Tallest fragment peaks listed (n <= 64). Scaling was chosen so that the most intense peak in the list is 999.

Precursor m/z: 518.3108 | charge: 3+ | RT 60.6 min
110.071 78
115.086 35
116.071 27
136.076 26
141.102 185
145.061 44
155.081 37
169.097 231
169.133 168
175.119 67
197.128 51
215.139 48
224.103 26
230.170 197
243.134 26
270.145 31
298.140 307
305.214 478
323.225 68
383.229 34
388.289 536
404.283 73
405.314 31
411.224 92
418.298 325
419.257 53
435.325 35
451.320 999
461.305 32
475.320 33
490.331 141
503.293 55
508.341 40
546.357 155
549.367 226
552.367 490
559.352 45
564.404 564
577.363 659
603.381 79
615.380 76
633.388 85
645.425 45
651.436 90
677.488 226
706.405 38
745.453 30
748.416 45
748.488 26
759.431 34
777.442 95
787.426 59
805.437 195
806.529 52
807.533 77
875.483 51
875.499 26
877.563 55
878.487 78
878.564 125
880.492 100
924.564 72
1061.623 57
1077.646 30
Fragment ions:
ion	m/z
y1 +K[+304.2071]	451.32
y2 +T	552.37
y3 +V	651.44
y4 +P	748.49
b1 +[+304.2071]-L	418.30
b2 +Q	546.36
b3 +S	633.39
b4 +N[+0.9840]	748.42
b5 +G	805.44
b3-H2O	615.38
b5-H2O	787.43
a5	777.44
cleaved tag	305.21
Best candidate: [+304.2071]-LQSN[+0.9840]GPVTK[+304.2071] (high)
Chemical formula: C56[13C]14H119N13[15N]4O21; Theoretical neutral mass: 1551.9118 Da; Precursor error: -0.8 ppm; Share of listed intensity explained: 36%; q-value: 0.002; Order taken from the database: none

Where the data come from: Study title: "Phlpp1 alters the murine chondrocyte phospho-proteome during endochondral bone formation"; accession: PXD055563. Origin (species): Mus musculus. Sample details: material: chondrocytes; extract: total protein (unenriched); fraction: 06. Protein digestion was performed with trypsin. Instrument: Orbitrap Fusion Lumos.